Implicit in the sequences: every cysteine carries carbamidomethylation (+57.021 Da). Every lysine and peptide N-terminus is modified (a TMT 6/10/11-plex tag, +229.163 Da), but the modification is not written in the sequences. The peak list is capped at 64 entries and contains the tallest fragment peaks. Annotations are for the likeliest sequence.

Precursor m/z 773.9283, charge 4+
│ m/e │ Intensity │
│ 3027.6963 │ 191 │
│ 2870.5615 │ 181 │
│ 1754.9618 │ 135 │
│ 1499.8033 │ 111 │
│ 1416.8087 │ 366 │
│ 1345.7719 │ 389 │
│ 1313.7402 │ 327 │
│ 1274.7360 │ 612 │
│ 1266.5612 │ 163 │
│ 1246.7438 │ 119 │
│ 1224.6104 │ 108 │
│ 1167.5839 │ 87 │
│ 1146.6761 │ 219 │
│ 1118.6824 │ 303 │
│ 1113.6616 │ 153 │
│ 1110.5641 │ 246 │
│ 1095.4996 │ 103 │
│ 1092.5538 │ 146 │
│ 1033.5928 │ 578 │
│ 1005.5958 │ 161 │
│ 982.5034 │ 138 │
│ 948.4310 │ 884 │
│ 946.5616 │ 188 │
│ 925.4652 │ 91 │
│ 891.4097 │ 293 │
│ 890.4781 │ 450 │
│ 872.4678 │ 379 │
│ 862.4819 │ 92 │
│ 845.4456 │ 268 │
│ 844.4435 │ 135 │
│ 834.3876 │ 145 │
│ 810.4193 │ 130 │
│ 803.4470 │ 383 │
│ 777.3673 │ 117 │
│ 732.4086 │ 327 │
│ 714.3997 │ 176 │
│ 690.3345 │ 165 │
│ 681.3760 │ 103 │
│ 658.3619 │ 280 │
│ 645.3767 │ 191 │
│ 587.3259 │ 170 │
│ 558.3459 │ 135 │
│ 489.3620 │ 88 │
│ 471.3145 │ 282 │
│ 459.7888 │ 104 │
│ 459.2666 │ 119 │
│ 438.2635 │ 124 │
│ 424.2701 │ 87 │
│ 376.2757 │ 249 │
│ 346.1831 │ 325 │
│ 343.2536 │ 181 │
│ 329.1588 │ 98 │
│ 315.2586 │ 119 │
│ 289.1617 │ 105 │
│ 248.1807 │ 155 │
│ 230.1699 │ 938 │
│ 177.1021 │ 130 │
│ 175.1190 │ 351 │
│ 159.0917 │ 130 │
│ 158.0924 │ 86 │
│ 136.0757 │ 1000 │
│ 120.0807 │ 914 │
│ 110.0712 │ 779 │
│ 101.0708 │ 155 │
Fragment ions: 376.2757 -> y(1) +K | 489.3620 -> y(2) +L | 438.2635 -> b(3)(2+) +KQC | 946.5616 -> b(4) +A | 1033.5928 -> b(5) +S | 1146.6761 -> b(6) +L | 1274.7360 -> b(7) +Q | 1345.7719 -> b(8) +A | 1416.8087 -> b(9) +A | 1113.6616 -> y(8)-CH4SO | 1313.7402 -> y(10)-CH4SO | 1499.8033 -> y(12)-CH4SO | 1754.9618 -> y(15)-CH4SO | 1005.5958 -> a(5) | 1118.6824 -> a(6) | 1246.7438 -> a(7) | 101.0708 -> Q immonium | 230.1699 -> cleaved tag
Candidate: KQCASLQAAIADAEQRGEM[+15.9949]ALK, probability 0.90
PTMs: oxidation on M19
Formula: C122[13C]12H229N34[15N]3O41S2
Calculated mass: 3091.6727 Da
Mass error: +3.7 ppm
Protein: Keratin, type II cytoskeletal 6C (KRT6C, P48668)
Residues: 400-421
Species: Homo sapiens
Order not shown by the fragments: K1-C3, I10-A20

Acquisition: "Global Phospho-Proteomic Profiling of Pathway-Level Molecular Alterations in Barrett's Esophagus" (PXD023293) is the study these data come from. organism=Homo sapiens. Sample details: material: esophageal biopsy; multiplexed: Barrett's esophagus, paired adjacent normal and non-Barrett's control biopsies. Peptides were produced with trypsin as the protease. Tandem mass spectra were obtained on Q Exactive HF-X. Multiply charged fragments may be listed at their singly charged m/z, since the data were charge-deconvoluted.